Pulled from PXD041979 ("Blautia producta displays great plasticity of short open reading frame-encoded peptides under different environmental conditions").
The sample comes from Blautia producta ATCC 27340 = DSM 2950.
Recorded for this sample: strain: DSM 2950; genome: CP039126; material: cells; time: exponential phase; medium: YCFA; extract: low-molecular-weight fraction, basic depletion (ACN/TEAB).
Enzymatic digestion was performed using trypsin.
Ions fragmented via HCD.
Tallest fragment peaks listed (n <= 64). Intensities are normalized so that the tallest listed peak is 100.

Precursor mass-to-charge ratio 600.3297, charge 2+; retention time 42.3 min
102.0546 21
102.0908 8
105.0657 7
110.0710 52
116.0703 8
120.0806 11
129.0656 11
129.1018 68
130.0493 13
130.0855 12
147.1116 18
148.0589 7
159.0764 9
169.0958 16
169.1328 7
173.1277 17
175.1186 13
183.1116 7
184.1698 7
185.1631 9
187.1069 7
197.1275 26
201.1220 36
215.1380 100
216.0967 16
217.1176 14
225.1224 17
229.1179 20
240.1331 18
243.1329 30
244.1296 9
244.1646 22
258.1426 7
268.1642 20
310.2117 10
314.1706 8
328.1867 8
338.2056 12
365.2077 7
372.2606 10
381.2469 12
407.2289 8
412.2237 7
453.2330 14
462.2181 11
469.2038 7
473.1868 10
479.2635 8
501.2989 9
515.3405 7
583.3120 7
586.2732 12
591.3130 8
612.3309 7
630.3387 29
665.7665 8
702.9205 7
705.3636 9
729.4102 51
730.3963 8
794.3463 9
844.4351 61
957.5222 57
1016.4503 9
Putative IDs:
* EILDVEEKPK: confident
Modified residues: none
Formula: C53H90N12O19
Calculated monoisotopic mass: 1198.6445 Da
Precursor error: +0.3 ppm
Intensity explained: 60%
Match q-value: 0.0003
Residues whose order the peaks leave open: E1-I2
Peak labels: a1 (102.0546), y1-H2O (129.1018), y1-NH3 (130.0855), y1 (147.1116), LD-CO internal (201.1220), a2 (215.1380), b2-H2O (225.1224), LD internal (229.1179), EK-H2O internal (240.1331), b2 (243.1329), y2 (244.1646), EK internal (258.1426), LDV internal (328.1867), b3-H2O (338.2056), y6++ (365.2077), y3 (372.2606), b4-H2O (453.2330), DVEE internal (473.1868), y8++ (479.2635), y4 (501.2989), p-H2O++ (591.3130), y5-H2O (612.3309), y5 (630.3387), y6 (729.4102), y7 (844.4351), y8 (957.5222)